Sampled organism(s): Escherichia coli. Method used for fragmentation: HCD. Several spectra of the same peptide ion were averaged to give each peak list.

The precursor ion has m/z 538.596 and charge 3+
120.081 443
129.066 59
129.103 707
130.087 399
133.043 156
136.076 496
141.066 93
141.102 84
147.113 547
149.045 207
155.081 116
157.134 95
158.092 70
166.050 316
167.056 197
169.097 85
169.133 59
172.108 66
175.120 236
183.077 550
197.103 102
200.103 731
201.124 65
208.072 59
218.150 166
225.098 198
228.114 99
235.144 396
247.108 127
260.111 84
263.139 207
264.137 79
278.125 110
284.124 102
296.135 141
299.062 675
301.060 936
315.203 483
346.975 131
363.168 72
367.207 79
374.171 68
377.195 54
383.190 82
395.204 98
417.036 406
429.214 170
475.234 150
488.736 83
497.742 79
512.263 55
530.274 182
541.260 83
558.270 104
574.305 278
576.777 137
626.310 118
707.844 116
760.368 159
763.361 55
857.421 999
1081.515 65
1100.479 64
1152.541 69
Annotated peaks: 147.113 y1 +K, 218.150 y2 +A, 315.203 y3 +P, 475.234 y4 +C(cam), 574.305 y5 +V, 760.368 y7 +GE, 857.421 y8 +P, 429.214 y8^2+, 497.742 y9^2+ +H, 1081.515 y10 +S, 541.260 y10^2+, 1152.541 y11 +A, 576.777 y11^2+, 626.310 y12^2+ +V, 707.844 y13^2+ +Y, 200.103 b2 +AQ, 363.168 b3 +Y, 129.103 y1-H2O, 130.087 y1-NH3, 201.124 y2-NH3, 488.736 y9-H2O^2+, 763.361 y14-NH3^2+, 183.077 b2-NH3, 172.108 a2, 141.102 internal-PA-CO, 155.081 internal-PG, 169.097 internal-PA, 197.103 internal-SH-CO, 225.098 internal-SH, 235.144 internal-YV-CO, 260.111 internal-VC(cam), 263.139 internal-YV, 278.125 internal-ASH-H2O, 284.124 internal-PGE, 296.135 internal-ASH, 383.190 internal-PGEV, 395.204 internal-VASH, 133.043 immonium C(cam), 136.076 immonium Y, 264.137 internal-YV 13C
Likeliest peptide: AQYVASHPGEVC(cam)PAK
Estimated confidence: high, 99%
Close rivals: none close
Share of listed intensity explained: 65%; Source protein: Alkyl hydroperoxide reductase C (ahpC, P0AE08); Protein positions: 155-169; Protein's organism: Escherichia coli